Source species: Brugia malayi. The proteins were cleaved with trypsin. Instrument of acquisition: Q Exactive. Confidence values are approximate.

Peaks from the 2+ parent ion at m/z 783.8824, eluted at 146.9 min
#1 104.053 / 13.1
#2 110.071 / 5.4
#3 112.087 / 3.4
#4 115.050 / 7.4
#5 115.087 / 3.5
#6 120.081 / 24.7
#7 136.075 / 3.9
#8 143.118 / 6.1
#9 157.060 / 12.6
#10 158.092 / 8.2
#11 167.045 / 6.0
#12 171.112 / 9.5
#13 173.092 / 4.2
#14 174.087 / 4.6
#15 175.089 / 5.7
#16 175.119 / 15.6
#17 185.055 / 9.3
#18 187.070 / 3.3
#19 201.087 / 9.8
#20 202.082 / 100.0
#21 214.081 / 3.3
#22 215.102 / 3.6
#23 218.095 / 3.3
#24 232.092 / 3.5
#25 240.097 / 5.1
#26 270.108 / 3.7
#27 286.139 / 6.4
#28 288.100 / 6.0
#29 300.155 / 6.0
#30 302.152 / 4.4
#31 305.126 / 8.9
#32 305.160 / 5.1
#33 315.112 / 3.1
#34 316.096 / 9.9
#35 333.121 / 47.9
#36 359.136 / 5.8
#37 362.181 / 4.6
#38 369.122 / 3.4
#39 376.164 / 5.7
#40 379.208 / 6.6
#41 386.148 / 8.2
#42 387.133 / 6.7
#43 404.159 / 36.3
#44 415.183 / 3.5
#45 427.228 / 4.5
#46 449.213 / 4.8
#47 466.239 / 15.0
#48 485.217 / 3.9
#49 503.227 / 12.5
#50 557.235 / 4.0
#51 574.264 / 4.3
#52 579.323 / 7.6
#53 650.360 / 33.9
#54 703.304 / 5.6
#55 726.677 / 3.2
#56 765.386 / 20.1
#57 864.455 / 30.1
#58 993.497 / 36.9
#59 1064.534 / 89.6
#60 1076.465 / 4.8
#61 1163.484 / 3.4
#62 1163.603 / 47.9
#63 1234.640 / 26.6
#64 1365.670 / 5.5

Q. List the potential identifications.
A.
- SNMAVAEVDALSGFR | 99%

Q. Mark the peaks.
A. 104.053: immonium M; 112.087: immonium R-NH3; 120.081: immonium F; 143.118: AV-CO internal; 158.092: y1-NH3; 171.112: AV internal; 173.092: AE-CO internal; 174.087: a2; 175.119: y1; 185.055: b2-NH3; 187.070: DA internal; 201.087: AE internal; 202.082: b2; 215.102: VD internal; 286.139: VDA internal; 300.155: VAE internal; 302.152: MAV internal; 305.126: a3; 305.160: y2-NH3; 315.112: b3-H2O; 316.096: b3-NH3; 333.121: b3; 362.181: y3-NH3; 376.164: a4; 379.208: y3; 386.148: b4-H2O; 387.133: b4-NH3; 404.159: b4; 415.183: AEVD internal; 449.213: y4-NH3; 466.239: y4; 485.217: b5-H2O; 503.227: b5; 557.235: b6-NH3; 574.264: b6; 579.323: y5; 650.360: y6; 703.304: b7; 765.386: y7; 864.455: y8; 993.497: y9; 1064.534: y10; 1163.603: y11; 1234.640: y12; 1365.670: y13

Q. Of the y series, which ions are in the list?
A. y1, y3, y4, y5, y6, y7, y8, y9, y10, y11, y12 and y13.

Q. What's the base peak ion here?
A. m/z 202.082 is b2: the first 2 residues (SN), charge 1+.

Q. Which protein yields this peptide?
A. TEP1-F (Bma-tep-1, A0A4E9FF11), residues 1414 to 1428 (shared; other genes: 1).